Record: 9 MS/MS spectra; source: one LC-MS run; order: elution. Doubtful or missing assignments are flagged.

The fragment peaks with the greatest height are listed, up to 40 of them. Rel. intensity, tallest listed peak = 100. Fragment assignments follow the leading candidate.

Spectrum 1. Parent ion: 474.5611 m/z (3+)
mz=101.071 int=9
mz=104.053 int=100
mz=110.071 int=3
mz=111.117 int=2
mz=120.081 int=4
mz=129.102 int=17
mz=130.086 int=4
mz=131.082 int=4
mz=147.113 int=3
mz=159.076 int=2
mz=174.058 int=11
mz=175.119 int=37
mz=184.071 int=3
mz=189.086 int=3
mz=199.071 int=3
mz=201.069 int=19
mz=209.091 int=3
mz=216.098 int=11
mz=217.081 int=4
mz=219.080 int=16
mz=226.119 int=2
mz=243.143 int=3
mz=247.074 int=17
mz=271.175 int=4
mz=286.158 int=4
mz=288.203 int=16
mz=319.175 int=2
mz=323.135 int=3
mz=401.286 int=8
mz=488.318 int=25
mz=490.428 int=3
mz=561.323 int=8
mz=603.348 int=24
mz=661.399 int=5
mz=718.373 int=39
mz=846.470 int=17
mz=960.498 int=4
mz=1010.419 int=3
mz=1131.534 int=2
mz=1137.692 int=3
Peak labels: y1 +R (175.119), y2 +I (288.203), y3 +I (401.286), y4 +S (488.318), y5 +D (603.348), y6 +D (718.373), y7 +K (846.470), y2-17 (271.175), b2-64 (199.071), int(DT-28) (189.086), int(DT) (217.081), int(NK) (243.143), immonium M (104.053)
Candidates:
#1 M(+15.99)DTPNKDDSIIR picked at isotope +1 (prob. 70%)
#2 MDTP(+15.99)NKDDSIIR picked at isotope +1 (prob. 15%)
#3 other (prob. 15%)
Localization is not certain.

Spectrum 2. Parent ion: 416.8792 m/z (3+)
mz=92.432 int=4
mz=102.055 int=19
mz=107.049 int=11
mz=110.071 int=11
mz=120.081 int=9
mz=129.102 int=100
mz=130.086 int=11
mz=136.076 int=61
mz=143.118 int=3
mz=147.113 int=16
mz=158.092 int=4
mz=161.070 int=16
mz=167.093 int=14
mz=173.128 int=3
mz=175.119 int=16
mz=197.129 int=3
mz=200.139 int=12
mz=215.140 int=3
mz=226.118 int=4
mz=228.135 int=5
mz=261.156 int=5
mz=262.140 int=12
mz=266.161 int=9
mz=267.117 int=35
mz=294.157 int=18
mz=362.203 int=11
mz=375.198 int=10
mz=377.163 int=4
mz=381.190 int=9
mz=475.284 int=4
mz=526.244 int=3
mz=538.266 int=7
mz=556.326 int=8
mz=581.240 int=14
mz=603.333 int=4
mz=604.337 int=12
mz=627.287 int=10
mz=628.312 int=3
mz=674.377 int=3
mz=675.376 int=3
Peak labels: y1 +K (147.113), y2 +N (261.156), y3 +T (362.203), y4 +I (475.284), y5 +E (604.337), b2 +H(+57.02)V (294.157), b3 +S (381.190), y1-18 (129.102), y1-17 (130.086), b4-18 (526.244), b5-18 (627.287), a1 (167.093), a2 (266.161), immonium E (102.055), immonium H (110.071), immonium Y (136.076)
Candidates:
#1 H(+57.02)VSYTEITNK (prob. 35%)
#2 (+57.02)-HVSYTEITNK (prob. 35%)
#3 other (prob. 30%)
Localization is not certain.

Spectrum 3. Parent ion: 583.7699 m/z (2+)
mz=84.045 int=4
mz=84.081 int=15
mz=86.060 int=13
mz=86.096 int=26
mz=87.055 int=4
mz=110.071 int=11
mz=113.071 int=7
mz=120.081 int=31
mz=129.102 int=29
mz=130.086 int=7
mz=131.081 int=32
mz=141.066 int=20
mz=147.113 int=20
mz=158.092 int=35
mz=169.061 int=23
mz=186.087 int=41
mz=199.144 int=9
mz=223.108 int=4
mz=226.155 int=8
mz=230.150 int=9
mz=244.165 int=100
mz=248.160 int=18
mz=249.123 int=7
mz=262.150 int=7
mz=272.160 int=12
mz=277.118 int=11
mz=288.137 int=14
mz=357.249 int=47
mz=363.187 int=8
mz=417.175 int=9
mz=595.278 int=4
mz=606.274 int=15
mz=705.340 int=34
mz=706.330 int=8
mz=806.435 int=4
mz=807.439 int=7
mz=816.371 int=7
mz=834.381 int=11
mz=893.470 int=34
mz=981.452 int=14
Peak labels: y1 +K (147.113), y2 +T (248.160), y3 +D (363.187), y5 +NE (606.274), y6 +V (705.340), y7 +E (834.381), y8 +F (981.452), b2 +AN (186.087), y1-18 (129.102), y1-17 (130.086), y2-18 (230.150), y7-18 (816.371), b2-17 (169.061), a2 (158.092), immonium E-18 (84.045), immonium K-17 (84.081), immonium N (87.055), immonium F (120.081)
Candidates:
#1 ANFEVNEDTK (prob. 99%)
Modifications: none; Calculated monoisotopic mass: 1165.5251 Da; Matched intensity: 45%; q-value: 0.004

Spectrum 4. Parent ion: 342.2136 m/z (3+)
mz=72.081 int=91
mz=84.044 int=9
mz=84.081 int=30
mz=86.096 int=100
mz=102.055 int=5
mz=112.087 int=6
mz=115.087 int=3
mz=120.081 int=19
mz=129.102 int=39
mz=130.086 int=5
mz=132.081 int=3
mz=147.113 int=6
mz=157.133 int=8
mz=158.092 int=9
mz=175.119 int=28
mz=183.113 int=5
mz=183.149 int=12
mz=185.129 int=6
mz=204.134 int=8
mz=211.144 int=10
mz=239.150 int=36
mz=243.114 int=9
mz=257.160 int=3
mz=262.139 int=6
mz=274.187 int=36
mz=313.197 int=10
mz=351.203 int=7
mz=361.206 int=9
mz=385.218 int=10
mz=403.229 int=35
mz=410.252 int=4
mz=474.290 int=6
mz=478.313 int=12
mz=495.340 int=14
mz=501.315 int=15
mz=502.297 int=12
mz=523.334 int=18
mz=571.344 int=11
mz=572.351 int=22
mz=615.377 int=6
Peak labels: y1 +R (175.119), y2 +V (274.187), y3 +E (403.229), y4 +V (502.297), y5 +L (615.377), b2 +(+57.02)-VR (313.197), b3 +P (410.252), b4 +L (523.334), y1-17 (158.092), y2-17 (257.160), y3-18 (385.218), a1 (129.102), a4 (495.340), int(PL-28) (183.149), int(PL) (211.144), immonium V (72.081), immonium E-18 (84.044), immonium L/I (86.096), immonium E (102.055), immonium R-17 (112.087)
Candidates:
#1 (+57.02)-VRPLVEVR (prob. 70%)
#2 other (prob. 30%)

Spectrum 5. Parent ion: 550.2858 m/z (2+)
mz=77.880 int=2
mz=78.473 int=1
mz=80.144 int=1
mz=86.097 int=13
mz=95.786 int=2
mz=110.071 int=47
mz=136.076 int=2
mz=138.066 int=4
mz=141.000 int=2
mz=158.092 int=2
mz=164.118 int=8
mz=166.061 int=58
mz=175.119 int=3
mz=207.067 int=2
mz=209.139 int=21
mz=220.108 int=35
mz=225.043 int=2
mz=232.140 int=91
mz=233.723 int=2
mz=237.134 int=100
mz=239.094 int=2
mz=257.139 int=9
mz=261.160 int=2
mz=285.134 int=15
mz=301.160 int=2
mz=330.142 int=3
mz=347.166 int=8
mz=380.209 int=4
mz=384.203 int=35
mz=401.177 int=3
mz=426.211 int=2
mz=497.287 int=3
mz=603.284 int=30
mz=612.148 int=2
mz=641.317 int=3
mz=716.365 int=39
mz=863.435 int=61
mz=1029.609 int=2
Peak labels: y1 +R (175.119), y2 +G (232.140), y3 +N(+0.98) (347.166), y6 +GQA (603.284), y7 +L (716.365), y8 +F (863.435), b2 +VH (237.134), b3 +F (384.203), b4 +L (497.287), y1-17 (158.092), y3-17 (330.142), y4-17 (401.177), a2 (209.139), int(HF-28) (257.139), int(FL) (261.160), int(HF) (285.134), immonium L/I (86.097), immonium H (110.071)
Candidates:
#1 VHFLGQAN(+0.98)GR (prob. 99%)
Modifications: deamidation on N8; Calculated monoisotopic mass: 1098.5570 Da; Matched intensity: 78%; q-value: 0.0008

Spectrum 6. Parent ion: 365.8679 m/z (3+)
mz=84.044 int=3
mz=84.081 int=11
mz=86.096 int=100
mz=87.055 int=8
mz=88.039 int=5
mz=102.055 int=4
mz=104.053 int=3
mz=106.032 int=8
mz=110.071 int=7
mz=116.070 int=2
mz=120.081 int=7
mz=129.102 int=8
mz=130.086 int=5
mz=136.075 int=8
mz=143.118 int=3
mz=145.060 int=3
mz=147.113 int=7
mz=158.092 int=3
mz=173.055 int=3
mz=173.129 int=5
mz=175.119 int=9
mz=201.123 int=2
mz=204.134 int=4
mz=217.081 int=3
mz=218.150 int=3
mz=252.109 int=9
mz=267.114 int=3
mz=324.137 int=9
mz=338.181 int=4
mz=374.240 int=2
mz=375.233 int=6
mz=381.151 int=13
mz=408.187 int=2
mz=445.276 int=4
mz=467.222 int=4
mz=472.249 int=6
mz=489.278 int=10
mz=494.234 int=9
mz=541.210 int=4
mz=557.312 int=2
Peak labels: y1 +R (175.119), y3 +SL (375.233), y4 +N (489.278), b2 +(+57.02)-GH (252.109), b3 +E (381.151), b4 +L (494.234), y1-17 (158.092), y4-17 (472.249), a1 (87.055), int(SL-28) (173.129), int(SL) (201.123), immonium E-18 (84.044), immonium L/I (86.096), immonium E (102.055), immonium H (110.071)
Candidates:
#1 (+57.02)-GHELLNSLR (prob. 55%)
#2 GH(+57.02)ELLNSLR (prob. 20%)
#3 other (prob. 25%)
Localization is not certain.

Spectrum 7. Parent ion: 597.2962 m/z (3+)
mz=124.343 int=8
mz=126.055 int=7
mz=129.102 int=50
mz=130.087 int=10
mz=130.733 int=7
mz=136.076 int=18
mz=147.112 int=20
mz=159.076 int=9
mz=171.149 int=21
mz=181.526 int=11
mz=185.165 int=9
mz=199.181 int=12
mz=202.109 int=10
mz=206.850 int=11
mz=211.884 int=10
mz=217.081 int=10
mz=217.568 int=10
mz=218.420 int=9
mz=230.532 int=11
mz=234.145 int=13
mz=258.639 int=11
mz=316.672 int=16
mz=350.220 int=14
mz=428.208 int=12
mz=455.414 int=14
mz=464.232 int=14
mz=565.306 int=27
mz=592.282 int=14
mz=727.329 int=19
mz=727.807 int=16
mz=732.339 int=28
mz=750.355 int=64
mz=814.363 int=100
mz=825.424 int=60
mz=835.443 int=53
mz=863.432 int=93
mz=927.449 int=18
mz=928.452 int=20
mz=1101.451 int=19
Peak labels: y1 +K (147.112), y2 +S (234.145), y6 (727.329), y7 +S (814.363), y8 +I (927.449), b3 +(+57.02)-RSY (464.232), b4 +Q (592.282), b6 +GT (750.355), b7 +L (863.432), y1-18 (129.102), y1-17 (130.087), b6-18 (732.339), a7 (835.443), int(GT) (159.076), int(SE) (217.081), immonium Y (136.076), y8 iso1 (928.452)
Candidates:
#1 (+57.02)-RSYQGTLISENSYSK (prob. 70%)
#2 other (prob. 30%)

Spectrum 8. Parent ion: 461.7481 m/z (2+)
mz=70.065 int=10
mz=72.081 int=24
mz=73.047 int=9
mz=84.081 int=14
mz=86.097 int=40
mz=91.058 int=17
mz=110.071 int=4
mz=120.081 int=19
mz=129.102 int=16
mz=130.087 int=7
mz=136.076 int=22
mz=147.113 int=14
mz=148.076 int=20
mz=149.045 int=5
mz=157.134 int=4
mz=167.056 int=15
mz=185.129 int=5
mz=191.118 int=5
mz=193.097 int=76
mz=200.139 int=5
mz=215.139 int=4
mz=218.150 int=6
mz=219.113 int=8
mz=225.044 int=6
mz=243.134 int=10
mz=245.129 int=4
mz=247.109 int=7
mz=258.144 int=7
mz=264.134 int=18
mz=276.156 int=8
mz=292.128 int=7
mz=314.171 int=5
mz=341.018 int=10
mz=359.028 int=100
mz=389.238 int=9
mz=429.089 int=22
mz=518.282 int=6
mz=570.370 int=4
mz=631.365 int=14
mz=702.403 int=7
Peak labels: y1 +K (147.113), y2 +E (276.156), y3 +I (389.238), y4 +E (518.282), y5 +I (631.365), y6 +A (702.403), b2 +(+57.02)-YA (292.128), y1-18 (129.102), y1-17 (130.087), y2-18 (258.144), a1 (193.097), a2 (264.134), int(AIE) (314.171), immonium K-17 (84.081), immonium L/I (86.097), immonium Y (136.076)
Candidates:
#1 (+57.02)-YAIEIEK (prob. 85%)
#2 other (prob. 15%)
Modifications: carbamidomethylation on the N-terminus; Calculated monoisotopic mass: 921.4807 Da; Matched intensity: 46%; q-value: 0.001

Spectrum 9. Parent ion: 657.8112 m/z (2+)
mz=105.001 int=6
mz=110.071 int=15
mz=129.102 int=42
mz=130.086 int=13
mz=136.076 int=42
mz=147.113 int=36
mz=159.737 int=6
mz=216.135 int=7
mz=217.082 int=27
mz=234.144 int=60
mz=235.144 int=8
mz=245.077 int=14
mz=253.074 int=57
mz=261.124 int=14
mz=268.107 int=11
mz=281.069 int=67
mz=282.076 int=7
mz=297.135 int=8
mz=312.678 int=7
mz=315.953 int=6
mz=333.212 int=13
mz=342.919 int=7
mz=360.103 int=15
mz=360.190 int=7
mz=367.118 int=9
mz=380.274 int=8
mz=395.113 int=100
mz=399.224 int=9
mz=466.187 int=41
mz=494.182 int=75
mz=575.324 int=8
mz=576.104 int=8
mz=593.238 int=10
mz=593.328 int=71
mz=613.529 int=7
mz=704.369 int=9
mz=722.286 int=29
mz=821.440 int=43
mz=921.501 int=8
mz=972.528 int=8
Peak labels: y1 +K (147.113), y2 +S (234.144), y3 +V (333.212), y5 +PY (593.328), y7 +VE (821.440), b2 +C(+39.99)H (281.069), b3 +N (395.113), b4 +V (494.182), b6 +VE (722.286), y1-18 (129.102), y1-17 (130.086), y2-18 (216.135), y5-18 (575.324), y6-18 (704.369), a2 (253.074), a3 (367.118), a4 (466.187), int(PY) (261.124), int(PYV) (360.190), immonium H (110.071), immonium Y (136.076)
Candidates:
#1 C(+39.99)HNVVEPYVSK (prob. 75%)
#2 other (prob. 25%)

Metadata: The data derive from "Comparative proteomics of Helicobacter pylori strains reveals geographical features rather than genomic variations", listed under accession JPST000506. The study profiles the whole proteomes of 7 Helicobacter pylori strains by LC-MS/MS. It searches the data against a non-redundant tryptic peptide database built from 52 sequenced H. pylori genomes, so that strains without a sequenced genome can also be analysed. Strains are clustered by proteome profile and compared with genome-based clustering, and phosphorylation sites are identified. The sample: organism: Helicobacter pylori. The proteins were cleaved with trypsin.